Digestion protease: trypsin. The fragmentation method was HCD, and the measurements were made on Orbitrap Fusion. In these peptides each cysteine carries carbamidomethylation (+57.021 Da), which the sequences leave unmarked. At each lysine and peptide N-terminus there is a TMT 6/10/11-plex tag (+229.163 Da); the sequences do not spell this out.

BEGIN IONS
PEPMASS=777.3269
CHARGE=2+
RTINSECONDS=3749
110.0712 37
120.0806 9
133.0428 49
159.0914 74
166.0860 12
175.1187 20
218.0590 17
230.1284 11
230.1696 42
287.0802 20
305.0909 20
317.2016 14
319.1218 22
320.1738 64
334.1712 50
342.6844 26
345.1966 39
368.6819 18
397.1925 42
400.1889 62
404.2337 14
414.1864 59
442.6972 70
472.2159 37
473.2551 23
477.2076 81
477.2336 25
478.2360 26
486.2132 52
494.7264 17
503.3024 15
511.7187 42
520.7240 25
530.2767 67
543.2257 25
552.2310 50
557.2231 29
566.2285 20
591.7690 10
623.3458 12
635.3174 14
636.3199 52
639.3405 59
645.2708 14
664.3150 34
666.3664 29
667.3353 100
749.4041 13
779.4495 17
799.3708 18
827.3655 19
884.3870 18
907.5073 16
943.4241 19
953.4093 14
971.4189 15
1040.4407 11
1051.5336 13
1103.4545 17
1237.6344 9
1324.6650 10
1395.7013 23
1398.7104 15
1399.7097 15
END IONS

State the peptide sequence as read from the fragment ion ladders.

Precursor: m/z 777.3269; charge: 2+; neutral mass: 1552.639 Da.

b series, reading in from the N-terminus, initial value a proton (1.007):
b1 345.1966: +344.1893 = D with the terminal +229.16
b2 473.2551: +128.0585 = Q
b3 530.2767: +57.0216 = G
b4 667.3353: +137.0586 = H
b5 827.3655: +160.0302 = C(+57.02)
b6 884.3870: +57.0215 = G
b7 971.4189: +87.0319 = S
(MH+ - H2O) less the final b ion: 564.22 = a stretch that the mass alone does not identify

These singly charged ions give only part of the sequence: DQGHCGS[564.22 Da].

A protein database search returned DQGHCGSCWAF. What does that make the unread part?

564.22 = C(cam)WAF (calculated 564.215)
Whole peptide: calculated 1552.639 Da, measured 1552.639.

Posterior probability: 0.99
Annotated peaks: 667.3353 = b4, 477.2076 = b7-H2O++, 159.0914 = imm. W, 442.6972 = b6++, 530.2767 = b3, 414.1864 = b5++, 639.3405 = a4, 486.2132 = b7++, 133.0428 = imm. C(cam), 230.1696 = cleaved tag, 345.1966 = b1, 110.0712 = imm. H, 557.2231 = b8-H2O++, 473.2551 = b2, 305.0909 = CGS internal, 287.0802 = CGS-H2O internal, 566.2285 = b8++, 943.4241 = a7, 827.3655 = b5, 799.3708 = a5, 884.3870 = b6, 971.4189 = b7, 953.4093 = b7-H2O, 317.2016 = a1, 166.0860 = y1, 120.0806 = imm. F